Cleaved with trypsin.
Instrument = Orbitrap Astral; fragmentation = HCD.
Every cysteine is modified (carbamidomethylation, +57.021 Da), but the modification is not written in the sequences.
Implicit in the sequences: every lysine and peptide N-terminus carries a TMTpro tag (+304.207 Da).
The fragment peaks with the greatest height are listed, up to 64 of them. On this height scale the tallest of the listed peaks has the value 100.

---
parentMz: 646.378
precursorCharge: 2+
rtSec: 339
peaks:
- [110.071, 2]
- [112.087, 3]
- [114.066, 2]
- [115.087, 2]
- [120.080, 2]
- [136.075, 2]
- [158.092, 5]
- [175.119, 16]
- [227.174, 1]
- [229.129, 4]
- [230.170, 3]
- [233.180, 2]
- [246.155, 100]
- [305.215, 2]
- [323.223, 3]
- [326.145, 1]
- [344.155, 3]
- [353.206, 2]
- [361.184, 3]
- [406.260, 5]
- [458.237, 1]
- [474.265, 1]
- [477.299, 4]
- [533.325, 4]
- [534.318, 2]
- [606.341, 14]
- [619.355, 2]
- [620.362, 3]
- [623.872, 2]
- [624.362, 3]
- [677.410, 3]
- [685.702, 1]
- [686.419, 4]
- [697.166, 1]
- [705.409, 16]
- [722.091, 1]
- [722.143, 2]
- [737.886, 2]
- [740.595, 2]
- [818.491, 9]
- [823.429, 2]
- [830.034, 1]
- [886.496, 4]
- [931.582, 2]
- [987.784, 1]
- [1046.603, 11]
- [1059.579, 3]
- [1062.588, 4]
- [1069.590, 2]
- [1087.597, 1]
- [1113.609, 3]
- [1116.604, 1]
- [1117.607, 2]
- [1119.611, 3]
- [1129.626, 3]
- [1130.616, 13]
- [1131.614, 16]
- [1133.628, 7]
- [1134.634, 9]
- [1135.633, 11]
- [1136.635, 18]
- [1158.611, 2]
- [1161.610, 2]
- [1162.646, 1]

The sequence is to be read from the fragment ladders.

Precursor m/z 646.378 at 2+ works out to 1290.741 Da neutral mass.

The y series goes from the C-terminus, and its starting value is water plus a proton (19.018):
y1 175.119: +156.101 = R
y2 246.155: +71.036 = A
y3 361.184: +115.029 = D
y4 474.265: +113.081 = L/I
y6 686.419: +212.154 = perhaps L/I + V (order unknown)
y8 886.496: +200.077 = perhaps A + E (order unknown)
Mass difference, last y ion to MH+: 405.25 = T with the terminal +304.21

Starting from a proton (1.007), the b series reads from the N-terminus:
b1 406.260: +405.253 = T with the terminal +304.21
b2 477.299: +71.039 = A
b3 606.341: +129.042 = E
b4 705.409: +99.068 = V
b5 818.491: +113.082 = L/I
b6 931.582: +113.091 = L/I
b7 1046.603: +115.021 = D
From the last b ion up to MH+ less water: 227.14 = perhaps A + R, or L/I + N, or Q + V (order unknown)

The match is the peptide TAEVLLDAR. Its calculated mass is 1290.747 Da. These steps cannot tell L from I.

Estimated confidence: 0.99
What each peak is:
m/z 175.119: y1
m/z 246.155: y2
m/z 361.184: y3
m/z 474.265: y4
m/z 686.419: y6
m/z 886.496: y8
m/z 406.260: b1
m/z 477.299: b2
m/z 606.341: b3
m/z 705.409: b4
m/z 818.491: b5
m/z 931.582: b6
m/z 1046.603: b7
m/z 158.092: y1-NH3
m/z 229.129: y2-NH3
m/z 344.155: y3-NH3
m/z 677.410: a4
m/z 227.174: internal LL
m/z 112.087: R-NH3 immonium
m/z 305.215: intact tag